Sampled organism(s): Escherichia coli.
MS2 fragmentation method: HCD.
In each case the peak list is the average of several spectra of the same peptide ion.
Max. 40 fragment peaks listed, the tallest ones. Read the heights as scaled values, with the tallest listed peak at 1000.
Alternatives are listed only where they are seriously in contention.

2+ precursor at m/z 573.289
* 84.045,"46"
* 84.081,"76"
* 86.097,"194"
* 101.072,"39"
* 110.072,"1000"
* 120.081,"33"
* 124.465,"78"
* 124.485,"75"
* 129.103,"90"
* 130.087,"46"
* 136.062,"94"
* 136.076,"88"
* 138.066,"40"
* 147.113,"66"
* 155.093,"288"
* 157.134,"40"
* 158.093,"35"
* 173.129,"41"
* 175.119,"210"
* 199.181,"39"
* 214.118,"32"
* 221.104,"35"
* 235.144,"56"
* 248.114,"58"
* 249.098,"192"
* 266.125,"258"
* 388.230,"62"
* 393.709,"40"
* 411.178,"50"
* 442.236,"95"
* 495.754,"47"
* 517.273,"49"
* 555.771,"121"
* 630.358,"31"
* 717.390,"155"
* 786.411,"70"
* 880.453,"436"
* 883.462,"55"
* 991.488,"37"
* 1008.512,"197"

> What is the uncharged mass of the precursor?
Mass (neutral) 1144.563 Da, computed as (m/z − 1.00728) × 2.

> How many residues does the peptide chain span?
Its length is 9 residues.

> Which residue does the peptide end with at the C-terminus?
Arginine (R)

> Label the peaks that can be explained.
175.12 = y1 | 388.23 = y3 | 517.27 = y4 | 630.36 = y5 | 717.39 = y6 | 880.45 = y7 | 1008.51 = y8 | 266.13 = b2 | 158.09 = y1-NH3 | 991.49 = y8-NH3 | 495.75 = y8-H2O 2+ | 248.11 = b2-H2O | 249.10 = b2-NH3 | 411.18 = b3-H2O | 214.12 = internal-NV | 84.05 = imm(E-H2O) | 86.10 = imm(L/I) | 101.07 = imm(Q) | 110.07 = imm(H) | 136.08 = imm(Y)

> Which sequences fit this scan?
HQYSLENVR (very high)

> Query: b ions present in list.
b2.

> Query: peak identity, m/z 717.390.
That's y6 at m/z 717.390, in other words the last 6 residues (SLENVR), charge 1+.

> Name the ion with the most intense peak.
You are looking at imm(H) at m/z 110.072, which corresponds to the immonium ion of histidine.

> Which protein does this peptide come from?
4-hydroxy-2-oxovalerate aldolase (mhpE, P51020), residues 22 to 30.